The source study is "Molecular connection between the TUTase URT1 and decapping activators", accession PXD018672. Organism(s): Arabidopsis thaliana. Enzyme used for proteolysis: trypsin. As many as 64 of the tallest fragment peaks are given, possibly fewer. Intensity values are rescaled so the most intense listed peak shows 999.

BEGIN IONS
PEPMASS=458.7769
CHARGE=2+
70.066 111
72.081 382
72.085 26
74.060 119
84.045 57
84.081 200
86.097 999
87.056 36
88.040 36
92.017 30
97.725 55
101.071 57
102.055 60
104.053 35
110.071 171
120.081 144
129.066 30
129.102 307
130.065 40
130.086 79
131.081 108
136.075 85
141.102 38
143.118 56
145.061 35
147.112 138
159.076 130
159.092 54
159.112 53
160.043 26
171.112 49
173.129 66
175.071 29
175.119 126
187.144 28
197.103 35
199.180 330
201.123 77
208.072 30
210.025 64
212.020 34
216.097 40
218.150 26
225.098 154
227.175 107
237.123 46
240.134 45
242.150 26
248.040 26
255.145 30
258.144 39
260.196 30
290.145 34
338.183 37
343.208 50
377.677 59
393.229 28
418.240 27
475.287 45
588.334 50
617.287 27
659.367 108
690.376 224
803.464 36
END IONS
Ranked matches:
  ILSQGSAIK [probable, 95%]
Formula: C40H73N11O13; Share of listed intensity explained: 47%; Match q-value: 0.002; Observed mass: 915.539 Da
Assigned peaks: 147.112 (y1), 260.196 (y2), 475.287 (y5), 690.376 (y7), 803.464 (y8), 227.175 (b2), 129.102 (y1-18), 130.086 (y1-17), 201.123 (y4-17(2+)), 393.229 (y8-18(2+)), 199.180 (a2), 216.097 (int. GSA), 84.045 (immonium Q-17), 84.081 (immonium K-17), 86.097 (immonium L/I), 101.071 (immonium Q)